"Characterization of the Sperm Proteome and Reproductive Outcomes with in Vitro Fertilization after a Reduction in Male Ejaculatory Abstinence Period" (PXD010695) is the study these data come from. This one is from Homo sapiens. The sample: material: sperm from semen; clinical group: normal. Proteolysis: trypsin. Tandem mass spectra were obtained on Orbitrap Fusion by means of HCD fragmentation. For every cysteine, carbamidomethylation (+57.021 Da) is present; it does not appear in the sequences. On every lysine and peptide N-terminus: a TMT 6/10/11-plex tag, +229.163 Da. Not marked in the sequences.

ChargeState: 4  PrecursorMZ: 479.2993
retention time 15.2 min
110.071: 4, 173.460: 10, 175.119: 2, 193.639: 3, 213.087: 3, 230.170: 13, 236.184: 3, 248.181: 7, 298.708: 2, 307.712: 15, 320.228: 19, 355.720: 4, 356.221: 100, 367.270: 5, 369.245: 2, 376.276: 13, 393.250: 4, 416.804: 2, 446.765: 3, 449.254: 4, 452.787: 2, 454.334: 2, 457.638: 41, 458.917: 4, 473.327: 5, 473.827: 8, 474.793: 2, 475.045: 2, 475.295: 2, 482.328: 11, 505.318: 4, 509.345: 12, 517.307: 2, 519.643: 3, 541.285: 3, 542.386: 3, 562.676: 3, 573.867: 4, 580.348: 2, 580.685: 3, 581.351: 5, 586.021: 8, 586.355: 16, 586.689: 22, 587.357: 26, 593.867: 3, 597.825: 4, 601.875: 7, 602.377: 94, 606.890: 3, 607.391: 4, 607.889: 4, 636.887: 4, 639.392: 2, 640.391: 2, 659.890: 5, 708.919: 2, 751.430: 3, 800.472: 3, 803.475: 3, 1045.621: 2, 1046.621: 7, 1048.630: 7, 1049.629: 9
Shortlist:
* RIPN[Deamidated]GEANVKK (0.99)
Calculated monoisotopic mass: 1913.1667 Da | Precursor mass error: +0.7 ppm | Backbone bonds with an ion: 9 of 10 | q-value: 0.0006 | Precursor neutral mass: 1913.168 Da
Fragment ions: b1 2+ at 193.639; int(PN[Deamidated]) at 213.087; cleaved tag at 230.170; b3 2+ at 298.708; b4 2+ at 356.221; y2 2+ at 367.270; y1 at 376.276; y3 2+ at 416.804; b6 2+ at 449.254; y4 2+ at 473.827; p-H2O 4+ at 474.793; p-NH3 4+ at 475.045; p-NH3 4+ iso1 at 475.295; b2-NH3 at 482.328; y5 2+ at 509.345; y6 2+ at 573.867; y7-NH3 2+ at 593.867; y7 2+ at 602.377; y8 2+ at 659.890; b5-NH3 at 751.430